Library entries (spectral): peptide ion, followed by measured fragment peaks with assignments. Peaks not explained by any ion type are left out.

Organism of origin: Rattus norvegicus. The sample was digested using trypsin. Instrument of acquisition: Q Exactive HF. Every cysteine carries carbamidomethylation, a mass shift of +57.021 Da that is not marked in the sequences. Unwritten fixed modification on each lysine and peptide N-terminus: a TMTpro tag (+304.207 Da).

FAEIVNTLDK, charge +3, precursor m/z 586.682
120.081	60	imm F
187.144	55	int(TL-CO)
188.103	34	int(NT-CO)
197.128	23	int(TL-H2O)
198.087	74	int(NT-H2O)
214.119	42	int(VN)
215.139	13	int(TL)
216.098	66	int(NT)
305.214	75	cleaved tag
424.288	18	a1
451.320	284	y1
452.283	98	b1
523.320	129	b2
548.336	16	y2-H2O
566.347	615	y2
624.368	65	a3
652.363	999	b3
679.431	203	y3
737.452	93	a4
747.436	30	b4-H2O
762.470	20	y4-H2O
765.447	842	b4
780.479	79	y4
836.521	18	a5
864.515	269	b5
876.511	39	y5-H2O
877.496	48	y5-NH3
894.522	74	y5
978.558	66	b6
1061.594	69	b7-H2O
1079.605	27	b7
Chance of being right: 0.99

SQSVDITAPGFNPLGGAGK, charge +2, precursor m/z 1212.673
305.215	93	cleaved tag
392.247	123	b1
416.193	76	int(PGFN)
451.320	133	y1
508.342	267	y2
520.305	120	b2
579.342	33	a3
579.378	127	y3
607.337	168	b3
636.400	209	y4
678.410	84	a4
688.396	48	b4-H2O
693.422	435	y5
706.406	202	b4
806.506	50	y6
821.433	878	b5
903.558	809	y7
906.522	60	a6
934.517	487	b6
1007.568	30	a7
1017.546	77	b7-H2O
1017.604	136	y8
1035.565	537	b7
1078.608	55	a8
1088.590	402	b8-H2O
1106.602	629	b8
1164.675	49	y9
1221.692	67	y10
1260.677	41	b10
1318.745	999	y11
1379.750	35	a11
1389.783	186	y12
1407.746	56	b11
1490.830	138	y13
1521.787	162	b12
1603.916	80	y14
1718.945	41	y15
1731.922	23	b14
2424.341	444	precursor
Chance of being right: 0.99

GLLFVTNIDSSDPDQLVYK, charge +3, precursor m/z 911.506
120.081	201	imm F
136.076	52	imm Y
185.092	55	int(DP-CO)
213.087	127	int(DP)
216.098	68	int(TN)
242.150	39	int(QL)
305.215	91	cleaved tag
341.146	360	int(PDQ)
362.236	42	b1
451.320	559	y1
454.230	127	int(PDQL)
475.320	138	b2
553.299	44	int(PDQLV)
588.405	441	b3
614.384	999	y2
707.479	60	a4
713.453	564	y3
735.473	806	b4
806.546	47	a5
826.536	225	y4
834.542	588	b5
917.579	200	b6-H2O
935.590	282	b6
937.571	62	y5-NH3
954.597	66	y5
1031.622	54	b7-H2O
1049.632	280	b7
1162.717	213	b8
1166.675	279	y7
1277.747	129	b9
1281.700	40	y8
1364.779	46	b10
1549.811	42	b12-NH3
1566.835	262	b12
Chance of being right: 0.99

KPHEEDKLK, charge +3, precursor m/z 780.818
305.214	160	cleaved tag
451.320	184	y1
564.404	89	y2
709.521	140	a1
737.516	821	b1
971.627	107	b3
996.705	305	y3
1040.531	50	int(PHEEDK)
1100.670	126	b4
1111.733	101	y4
1229.714	82	b5
1240.776	79	y5
1344.740	339	b6
1369.819	131	y6
1506.876	68	y7
1585.918	42	y8-H2O
1603.929	999	y8
1777.041	114	b7
1862.132	46	a8
1890.124	160	b8
Chance of being right: 0.99